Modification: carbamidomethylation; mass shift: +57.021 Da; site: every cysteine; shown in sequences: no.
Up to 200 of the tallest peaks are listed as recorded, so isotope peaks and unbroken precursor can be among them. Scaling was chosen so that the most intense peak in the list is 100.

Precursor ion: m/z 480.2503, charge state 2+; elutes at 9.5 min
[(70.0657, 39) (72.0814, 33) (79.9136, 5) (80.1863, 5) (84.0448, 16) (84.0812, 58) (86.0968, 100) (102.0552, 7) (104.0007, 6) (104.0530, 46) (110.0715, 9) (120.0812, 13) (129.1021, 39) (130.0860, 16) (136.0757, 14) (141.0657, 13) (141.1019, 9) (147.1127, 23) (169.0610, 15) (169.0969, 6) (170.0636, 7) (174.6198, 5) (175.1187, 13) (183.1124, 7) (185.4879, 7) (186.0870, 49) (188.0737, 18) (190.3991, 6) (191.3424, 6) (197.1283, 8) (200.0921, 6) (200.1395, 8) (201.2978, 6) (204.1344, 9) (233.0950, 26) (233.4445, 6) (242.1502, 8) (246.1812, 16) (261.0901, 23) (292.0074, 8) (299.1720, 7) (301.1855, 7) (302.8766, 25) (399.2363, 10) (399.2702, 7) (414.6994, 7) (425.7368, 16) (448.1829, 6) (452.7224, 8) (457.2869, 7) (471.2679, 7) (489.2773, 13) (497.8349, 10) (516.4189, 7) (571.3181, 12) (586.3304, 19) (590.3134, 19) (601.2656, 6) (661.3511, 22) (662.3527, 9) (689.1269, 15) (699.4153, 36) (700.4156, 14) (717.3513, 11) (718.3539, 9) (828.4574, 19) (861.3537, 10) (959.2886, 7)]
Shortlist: {"MELERPGK": "90%"}
Formula: C40H70N12O13S | Error: -4.7 ppm | Bonds covered: 7 of 7 | Precursor neutral mass: 958.486 Da | Order taken from the database: none
Peak annotations: {"70.0657": "imm P", "84.0448": "imm E-H2O", "84.0812": "imm K-NH3", "86.0968": "imm L/I", "102.0552": "imm E", "104.0530": "imm M", "129.1021": "y1-H2O", "130.0860": "y1-NH3", "147.1127": "y1", "204.1344": "y2", "233.0950": "a2", "261.0901": "b2", "301.1855": "y3", "399.2363": "int(LER)", "457.2869": "y4", "586.3304": "y5", "699.4153": "y6", "700.4156": "y6 13C", "828.4574": "y7"}

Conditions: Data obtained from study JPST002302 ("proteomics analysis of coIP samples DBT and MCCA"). Material from Mus musculus was analysed. Cleavage enzyme: trypsin. Spectra were acquired by HCD fragmentation; the instrument was Q Exactive.